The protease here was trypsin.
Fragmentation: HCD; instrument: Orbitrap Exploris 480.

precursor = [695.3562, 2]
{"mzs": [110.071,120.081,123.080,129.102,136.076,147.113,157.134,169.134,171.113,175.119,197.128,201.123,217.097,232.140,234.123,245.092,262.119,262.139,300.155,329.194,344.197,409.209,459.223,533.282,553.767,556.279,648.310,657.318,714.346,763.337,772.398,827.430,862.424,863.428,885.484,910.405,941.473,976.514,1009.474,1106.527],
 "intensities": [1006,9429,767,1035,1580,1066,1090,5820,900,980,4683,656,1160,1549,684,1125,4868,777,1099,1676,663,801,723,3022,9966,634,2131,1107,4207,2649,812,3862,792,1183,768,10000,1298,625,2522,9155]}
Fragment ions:
910.405	y8
553.767	y10^2
120.081	F immonium
1106.527	y10
169.134	internal-PV-CO
197.128	internal-PV
533.282	y5
763.337	y7
1009.474	y9
648.310	y6
329.194	y3
232.140	y2
175.119	y1
171.113	b2
459.223	internal-PVFD
344.197	internal-PVF
Interpretation: LGIPVFDDGFPGR
Probability: 0.90
Mods: none; Explained intensity: 67%; Bond coverage: 10 of 12; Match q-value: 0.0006; Residues the ladder does not order: L1-G2, G9-F10